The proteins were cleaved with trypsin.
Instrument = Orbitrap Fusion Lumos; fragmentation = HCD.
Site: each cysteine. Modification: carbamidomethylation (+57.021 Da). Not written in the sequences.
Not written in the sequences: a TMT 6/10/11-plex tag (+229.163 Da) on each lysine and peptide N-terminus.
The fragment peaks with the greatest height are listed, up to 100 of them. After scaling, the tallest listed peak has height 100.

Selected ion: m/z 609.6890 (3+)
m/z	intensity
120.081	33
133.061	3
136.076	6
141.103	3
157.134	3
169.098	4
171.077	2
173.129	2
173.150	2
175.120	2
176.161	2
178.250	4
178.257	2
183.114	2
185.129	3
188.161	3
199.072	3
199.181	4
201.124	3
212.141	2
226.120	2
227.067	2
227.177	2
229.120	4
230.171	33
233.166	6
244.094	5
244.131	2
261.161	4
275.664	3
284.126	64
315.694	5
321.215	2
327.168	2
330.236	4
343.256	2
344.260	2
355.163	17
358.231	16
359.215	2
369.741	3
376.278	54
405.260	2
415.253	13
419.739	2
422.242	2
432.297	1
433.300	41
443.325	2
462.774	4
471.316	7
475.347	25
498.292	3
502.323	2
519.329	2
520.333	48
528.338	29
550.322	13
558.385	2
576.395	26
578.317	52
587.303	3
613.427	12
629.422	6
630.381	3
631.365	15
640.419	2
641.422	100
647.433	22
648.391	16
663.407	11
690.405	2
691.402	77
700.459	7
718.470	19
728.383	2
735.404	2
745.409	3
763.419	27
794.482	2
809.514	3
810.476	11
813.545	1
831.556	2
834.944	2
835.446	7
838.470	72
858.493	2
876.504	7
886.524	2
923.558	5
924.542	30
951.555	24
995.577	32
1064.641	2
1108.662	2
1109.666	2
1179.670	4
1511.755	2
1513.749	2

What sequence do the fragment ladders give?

Precursor (3+) at m/z 609.6890: neutral mass 1826.045 Da.

y ions, from the C-terminus, starting at water plus a proton (19.018):
y1 376.278: +357.260 = K(+229.16)
y2 433.300: +57.022 = G
y3 520.333: +87.033 = S
y4 648.391: +128.058 = Q
y5 763.419: +115.028 = D
y6 876.504: +113.085 = L/I
MH+ minus the last y ion: 950.55 = a gap (residues unknown)

b ladder as read from the N-terminus, with a proton (1.007) as the base:
b1 358.231: +357.224 = Q with the terminal +229.16
b2 415.253: +57.022 = G
b3 578.317: +163.064 = Y
b4 691.402: +113.085 = L/I
b5 838.470: +147.068 = F
b6 951.555: +113.085 = L/I
b7 1064.641: +113.086 = L/I
b8 1179.670: +115.029 = D

The matching sequence is QGYIFLLDQSGK, which has a calculated mass of 1826.034 Da. These steps cannot tell L from I.

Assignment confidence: near certain, 99%
Explained peaks: 691.402 is b4; 838.470 is b5; 376.278 is y1; 578.317 is b3; 520.333 is y3; 433.300 is y2; 230.171 is tag ion; 120.081 is imm(F); 763.419 is y5; 951.555 is b6; 358.231 is b1; 648.391 is y4; 631.365 is y4-NH3; 550.322 is a3; 415.253 is b2; 810.476 is a5; 663.407 is a4; 876.504 is y6; 136.076 is imm(Y); 233.166 is int(IF-CO); 923.558 is a6; 315.694 is y4-H2O^2; 244.094 is int(DQ); 330.236 is a1; 1179.670 is b8; 199.181 is int(LL-CO); 229.120 is int(LD); 261.161 is int(IF); 630.381 is y4-H2O; 745.409 is y5-H2O; 201.124 is int(LD-CO); 502.323 is y3-H2O; 1064.641 is b7; 227.177 is int(LL); 858.493 is y6-H2O